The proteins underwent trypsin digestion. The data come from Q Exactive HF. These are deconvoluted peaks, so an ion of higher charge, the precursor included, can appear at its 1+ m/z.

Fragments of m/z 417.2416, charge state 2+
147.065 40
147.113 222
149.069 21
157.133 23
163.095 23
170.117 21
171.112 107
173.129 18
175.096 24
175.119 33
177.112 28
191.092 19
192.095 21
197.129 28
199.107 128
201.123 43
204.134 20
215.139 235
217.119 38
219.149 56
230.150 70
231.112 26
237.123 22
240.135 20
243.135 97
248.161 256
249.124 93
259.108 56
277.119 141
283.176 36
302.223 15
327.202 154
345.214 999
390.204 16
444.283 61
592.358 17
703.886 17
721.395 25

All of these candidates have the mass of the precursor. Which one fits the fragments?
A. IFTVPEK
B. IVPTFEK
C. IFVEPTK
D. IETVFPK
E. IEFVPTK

Option: E; peptide: IEFVPTK. Counting the matched b and y ions gives 1 for A, 1 for B, 3 for C, 2 for D and 6 for E.

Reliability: 95%
Assignments:
147.113 y1+
171.112 internal-PT-CO
197.129 internal-VP
199.107 internal-PT
215.139 a2+
230.150 y2-H2O+
243.135 b2+
248.161 y2+
249.124 internal-EF-CO
259.108 internal-EF-H2O
277.119 internal-EF
327.202 y3-H2O+
345.214 y3+
390.204 b3+
444.283 y4+